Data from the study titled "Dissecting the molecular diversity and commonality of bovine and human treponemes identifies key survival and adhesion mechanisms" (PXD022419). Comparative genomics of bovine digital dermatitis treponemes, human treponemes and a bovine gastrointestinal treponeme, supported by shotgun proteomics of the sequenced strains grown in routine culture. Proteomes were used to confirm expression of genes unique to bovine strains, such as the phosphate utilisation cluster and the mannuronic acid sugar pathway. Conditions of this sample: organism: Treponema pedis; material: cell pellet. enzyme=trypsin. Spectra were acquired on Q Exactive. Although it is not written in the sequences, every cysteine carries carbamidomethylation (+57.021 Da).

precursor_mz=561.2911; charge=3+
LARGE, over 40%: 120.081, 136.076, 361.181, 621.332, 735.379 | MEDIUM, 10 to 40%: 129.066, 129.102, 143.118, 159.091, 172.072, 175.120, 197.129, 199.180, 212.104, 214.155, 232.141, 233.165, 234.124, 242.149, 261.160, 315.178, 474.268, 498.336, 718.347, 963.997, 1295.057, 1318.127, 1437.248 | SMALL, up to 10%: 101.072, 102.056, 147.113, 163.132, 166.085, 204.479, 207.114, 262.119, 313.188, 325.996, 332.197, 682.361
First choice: QLAYEQTLNFIEGR (0.99)
Monoisotopic mass: 1680.8471 Da
Share of listed intensity explained: 69%
Backbone bonds with an ion: 8 of 13
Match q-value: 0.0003
From protein: Lipoprotein (TPE_1058, S6A8B8)
Observed mass: 1680.851 Da
Order not shown by the fragments: Q1-L2, Y4-L8
Ions assigned: a_1 = 101.072, imm. E = 102.056, imm. F = 120.081, imm. Y = 136.076, y_1 = 175.120, a_2 = 214.155, y_2 = 232.141, int. FI-CO = 233.165, int. NF-CO = 234.124, b_2 = 242.149, int. FI = 261.160, int. NF = 262.119, b_3 = 313.188, y_3 = 361.181, y_4 = 474.268, y_5 = 621.332, y_6-NH3 = 718.347, y_6 = 735.379